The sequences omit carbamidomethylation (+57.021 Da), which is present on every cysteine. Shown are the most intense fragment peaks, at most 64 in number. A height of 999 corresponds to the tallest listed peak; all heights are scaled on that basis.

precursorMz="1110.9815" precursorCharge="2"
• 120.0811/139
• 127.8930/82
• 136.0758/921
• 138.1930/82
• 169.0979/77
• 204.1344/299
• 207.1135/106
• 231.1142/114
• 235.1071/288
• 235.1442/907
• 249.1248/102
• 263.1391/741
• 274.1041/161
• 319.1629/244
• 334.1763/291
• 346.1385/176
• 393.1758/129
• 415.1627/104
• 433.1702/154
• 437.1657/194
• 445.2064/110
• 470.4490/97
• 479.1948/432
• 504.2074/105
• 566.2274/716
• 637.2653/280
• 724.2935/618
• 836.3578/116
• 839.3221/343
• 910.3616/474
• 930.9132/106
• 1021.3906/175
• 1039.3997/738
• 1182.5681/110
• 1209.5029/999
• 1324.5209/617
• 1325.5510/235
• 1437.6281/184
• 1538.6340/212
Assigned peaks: 1209.5029: y12 | 136.0758: Imm-Y | 235.1442: a2 | 263.1391: b2 | 1039.3997: y10 | 566.2274: y5 | 724.2935: y7 | 1324.5209: y13 | 910.3616: y9 | 479.1948: y4 | 839.3221: y8 | 204.1344: y2 | 334.1763: b3 | 235.1071: int. YA | 637.2653: y6 | 319.1629: y3 | 1538.6340: y15 | 437.1657: int. YASD | 1437.6281: y14 | 1021.3906: y10-H2O | 274.1041: int. ASD | 120.0811: Imm-F | 231.1142: int. FT-H2O | 1182.5681: b11 | 207.1135: int. YA-CO | 249.1248: int. FT
Best candidate: VYASDFTLN[+0.9840]GIEADSASCDGK
Match confidence: confident
PTMs: deamidation on N9
Calculated mass: 2219.9529 Da
Intensity explained: 87%
Observed mass: 2219.948 Da
Order taken from the database: V1-Y2, S4-F6, G10-I11, G20-K21

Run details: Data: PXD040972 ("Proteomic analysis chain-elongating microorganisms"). Digested with trypsin. Precursors were fragmented using HCD; instrument: Q Exactive.